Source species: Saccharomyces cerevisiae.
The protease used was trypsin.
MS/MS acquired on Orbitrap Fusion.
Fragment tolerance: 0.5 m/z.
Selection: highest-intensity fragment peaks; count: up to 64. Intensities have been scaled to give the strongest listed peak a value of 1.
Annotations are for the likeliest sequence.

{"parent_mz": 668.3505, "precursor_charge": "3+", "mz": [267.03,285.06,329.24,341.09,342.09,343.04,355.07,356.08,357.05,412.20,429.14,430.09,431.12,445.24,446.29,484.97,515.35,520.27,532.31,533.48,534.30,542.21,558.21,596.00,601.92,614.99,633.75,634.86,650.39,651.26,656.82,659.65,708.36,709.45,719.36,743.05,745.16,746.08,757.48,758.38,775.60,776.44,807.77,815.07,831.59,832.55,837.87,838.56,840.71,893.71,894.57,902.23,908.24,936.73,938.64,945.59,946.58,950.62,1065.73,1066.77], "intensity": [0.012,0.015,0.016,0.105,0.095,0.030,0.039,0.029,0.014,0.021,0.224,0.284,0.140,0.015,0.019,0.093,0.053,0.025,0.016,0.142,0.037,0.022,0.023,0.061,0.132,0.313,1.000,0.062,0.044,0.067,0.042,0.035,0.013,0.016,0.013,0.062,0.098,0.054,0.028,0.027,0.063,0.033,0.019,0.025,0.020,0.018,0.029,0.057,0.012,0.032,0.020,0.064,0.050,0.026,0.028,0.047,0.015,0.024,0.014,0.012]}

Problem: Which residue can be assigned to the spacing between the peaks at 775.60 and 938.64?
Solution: The two peaks differ by 163.04; this matches tyrosine (Y), residue mass 163.06.

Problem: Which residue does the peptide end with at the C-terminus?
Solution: Lysine (K).

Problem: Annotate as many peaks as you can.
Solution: 484.97 y8^2+, 533.48 y9^2+ +P, 614.99 y10^2+ +Y, 745.16 y12^2+ +FL, 837.87 y13^2+ +E[+57.0215], 902.23 y14^2+ +Q, 601.92 y14^3+, 945.59 y15^2+ +S, 515.35 b4, 775.60 b6 +FL, 938.64 b7 +Y, 757.48 b6-H2O, 776.44 b6 iso1

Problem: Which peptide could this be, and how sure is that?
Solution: LSQE[+57.0215]FLYPHLNFPNVK - 90%

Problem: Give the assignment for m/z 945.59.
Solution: The peak at m/z 945.59 is assigned to y15^2+, which represents the last 15 residues (SQEFLYPHLNFPNVK), charge 2+.

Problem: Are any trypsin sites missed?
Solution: The peptide contains none.

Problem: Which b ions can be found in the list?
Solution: b4, b6 and b7.

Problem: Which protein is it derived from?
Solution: Transcription regulatory protein SNF12 (SNF12, P53628), residues 108 to 123.